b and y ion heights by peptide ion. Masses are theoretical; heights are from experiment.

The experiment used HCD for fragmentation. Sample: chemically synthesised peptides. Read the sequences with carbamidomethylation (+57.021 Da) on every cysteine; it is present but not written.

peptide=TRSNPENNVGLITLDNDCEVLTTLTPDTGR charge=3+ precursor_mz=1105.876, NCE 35
175.119 44 y1
333.188 100 y3
459.231 21 b4
535.255 11 b10++
545.268 77 y5
646.315 33 y6
685.326 21 b6
759.400 17 y7
799.369 14 b7
860.447 30 y8
913.412 17 b8
961.495 55 y9
1012.481 19 b9
1069.502 27 b10
1074.579 38 y10
1173.647 22 y11
1182.586 23 b11
1295.670 13 b12

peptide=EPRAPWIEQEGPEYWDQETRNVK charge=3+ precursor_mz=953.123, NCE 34
147.113 25 y1
227.103 43 b2
246.181 7 y2
360.224 8 y3
383.204 8 b3
425.732 10 b7++
437.741 22 y7++
454.241 17 b4
490.253 8 b8++
495.254 8 y8++
516.325 12 y4
554.283 6 b9++
588.294 17 y9++
617.373 41 y5
618.804 8 b10++
669.826 28 y10++
695.841 10 b12++
737.373 56 b6
746.416 30 y6
782.873 42 y12++
811.384 37 y13++
850.457 81 b7
874.474 75 y7
979.500 62 b8
989.501 100 y8
1107.558 51 b9
1175.580 87 y9
1202.564 8 y19++
1236.601 34 b10
1293.622 41 b11
1338.644 36 y10
1390.675 10 b12
1467.686 13 y11
1519.718 12 b13
1564.739 14 y12
1621.760 25 y13
1750.803 7 y14

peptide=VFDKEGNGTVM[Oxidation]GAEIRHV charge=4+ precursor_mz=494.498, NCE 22
118.086 1 y1
247.144 11 b2
255.145 1 y2
262.669 1 y4++
310.158 1 b5++
310.160 1 y8+++
327.190 1 y5++
338.669 1 b6++
343.183 1 y9+++
362.171 1 b3
362.709 1 y6++
376.866 1 y10+++
391.219 2 y7++
395.690 1 b7++
395.873 1 y11+++
411.246 1 y3
424.201 1 b8++
433.887 1 y12+++
464.737 8 y8++
474.725 2 b9++
514.271 9 y9++
524.259 1 b10++
524.330 2 y4
538.607 5 y15+++
564.795 2 y10++
576.949 95 y16+++
593.306 6 y11++
597.777 1 b11++
619.969 10 b17+++
625.972 100 y17+++
650.327 1 y12++
653.373 4 y5
676.330 1 b6
678.838 2 y13++
724.410 1 y6
743.359 3 y14++
781.432 3 y7
790.373 1 b7
807.407 1 y15++
847.394 1 b8
928.467 1 y8
929.449 1 b17++
948.442 1 b9

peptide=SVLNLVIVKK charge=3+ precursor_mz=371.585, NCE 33
147.113 34 y1
187.108 56 b2
244.184 2 y4++
275.208 100 y2
300.192 16 b3
374.276 61 y3
407.281 3 y7++
414.235 19 b4
463.823 3 y8++
487.360 91 y4
527.319 11 b5
586.429 57 y5
699.513 37 y6
813.556 30 y7
926.640 2 y8

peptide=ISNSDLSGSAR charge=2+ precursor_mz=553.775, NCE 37
175.119 21 y1
201.123 26 b2
246.156 5 y2
295.666 1 y6++
315.166 3 b3
333.188 4 y3
390.210 33 y4
402.198 2 b4
477.242 90 y5
517.225 4 b5
590.326 100 y6
705.353 51 y7
774.363 6 b8
792.385 59 y8
906.428 65 y9
993.460 100 y10

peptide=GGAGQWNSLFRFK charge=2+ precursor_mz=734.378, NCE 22
294.181 41 y2
371.167 20 b5
450.282 24 y3
557.247 44 b6
587.791 21 b11++
597.351 25 y4
641.838 72 y10++
661.325 22 b12++
710.435 22 y5
797.467 39 y6
911.510 100 y7
1097.589 83 y8
1174.575 22 b11
1321.644 15 b12